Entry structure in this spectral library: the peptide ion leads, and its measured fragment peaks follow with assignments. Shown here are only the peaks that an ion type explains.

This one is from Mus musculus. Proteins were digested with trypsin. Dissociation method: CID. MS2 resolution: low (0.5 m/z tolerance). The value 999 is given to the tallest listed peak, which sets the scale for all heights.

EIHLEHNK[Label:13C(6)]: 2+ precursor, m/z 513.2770
[362.11,72] (b3-H2O)
[363.20,16] (b3-H2O iso1)
[380.17,51] (b3)
[392.48,132] (y6²⁺)
[404.27,46] (y3)
[475.26,37] (b4-H2O)
[476.14,12] (b4-H2O iso1)
[493.15,25] (b4)
[504.51,999] (parent-H2O²⁺)
[533.24,68] (y4)
[534.11,14] (y4 iso1)
[604.21,29] (b5-H2O)
[605.12,12] (b5-H2O iso1)
[622.22,24] (b5)
[646.27,88] (y5)
[647.28,21] (y5 iso1)
[759.30,24] (b6)
[760.50,12] (b6 iso1)
[783.38,40] (y6)
[784.43,12] (y6 iso1)
[873.36,42] (b7)
Conf.: near certain, 99%

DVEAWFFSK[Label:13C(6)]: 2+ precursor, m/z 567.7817
[187.10,308] (a2)
[215.15,293] (b2)
[240.18,83] (y2)
[344.13,174] (b3)
[369.23,27] (y3-H2O)
[387.23,200] (y3)
[388.29,25] (y3 iso1)
[415.21,232] (b4)
[416.23,41] (b4 iso1)
[451.84,39] (y7-H2O²⁺)
[460.94,100] (y7²⁺)
[516.25,32] (y4-H2O)
[534.26,390] (y4)
[535.30,98] (y4 iso1)
[558.91,79] (parent-H2O²⁺)
[583.29,21] (b5-H2O)
[601.20,187] (b5)
[602.23,54] (b5 iso1)
[720.33,465] (y5)
[721.32,175] (y5 iso1)
[748.32,95] (b6)
[749.35,46] (b6 iso1)
[791.41,470] (y6)
[792.41,190] (y6 iso1)
[895.38,115] (b7)
[896.39,49] (b7 iso1)
[920.40,999] (y7)
[921.39,436] (y7 iso1)
[964.41,21] (b8-H2O)
[982.38,54] (b8)
[983.46,36] (b8 iso1)
Conf.: near certain, 99%

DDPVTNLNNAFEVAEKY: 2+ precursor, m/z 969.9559
[427.29,591] (b4)
[492.24,251] (y4-H2O)
[510.33,487] (y4)
[706.47,188] (y12²⁺)
[738.40,324] (y6)
[852.41,305] (b8-NH3)
[854.90,878] (y15²⁺)
[885.51,385] (y7)
[1184.71,999] (y10)
[1297.72,352] (y11)
[1298.74,247] (y11 iso1)
[1429.63,485] (b13)
[1512.71,214] (y13)
[1629.93,434] (b15)
Conf.: near certain, 99%